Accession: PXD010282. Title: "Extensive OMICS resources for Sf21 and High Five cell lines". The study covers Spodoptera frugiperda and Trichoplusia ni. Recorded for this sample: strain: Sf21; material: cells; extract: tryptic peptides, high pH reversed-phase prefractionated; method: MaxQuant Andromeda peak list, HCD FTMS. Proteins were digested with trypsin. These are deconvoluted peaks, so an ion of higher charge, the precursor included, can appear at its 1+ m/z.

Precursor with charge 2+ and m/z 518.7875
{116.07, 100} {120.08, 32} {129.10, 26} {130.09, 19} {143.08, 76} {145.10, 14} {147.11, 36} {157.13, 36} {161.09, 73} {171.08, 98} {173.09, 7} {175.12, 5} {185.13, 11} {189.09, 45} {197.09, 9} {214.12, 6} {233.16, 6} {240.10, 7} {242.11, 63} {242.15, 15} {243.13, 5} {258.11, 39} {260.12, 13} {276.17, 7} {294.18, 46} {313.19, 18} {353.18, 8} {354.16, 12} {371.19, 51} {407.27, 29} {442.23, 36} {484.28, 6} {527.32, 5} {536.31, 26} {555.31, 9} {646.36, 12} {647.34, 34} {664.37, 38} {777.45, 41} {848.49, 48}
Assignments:
120.08,Imm-F
129.10,y1-H2O
130.09,y1-NH3
145.10,int. TA-CO
147.11,y1
157.13,int. AI-CO
161.09,a2
171.08,b2-H2O
173.09,int. TA
185.13,int. AI
189.09,b2
240.10,int. QE-H2O
242.11,b3-H2O
242.15,int. IQ
243.13,int. EL
258.11,int. QE
260.12,b3
276.17,y2-H2O
294.18,y2
313.19,int. AIQ
353.18,int. IQE-H2O
371.19,int. IQE
407.27,y3
442.23,int. AIQE
484.28,int. IQEL
536.31,y4
646.36,y5-H2O
647.34,y5-NH3
664.37,y5
777.45,y6
848.49,y7
Call: STAIQELFK
Confidence in the match: low, 60%
Lower-ranked matches: STAIQEIFK - low, 40%
These differ only by I and L, which have the same mass.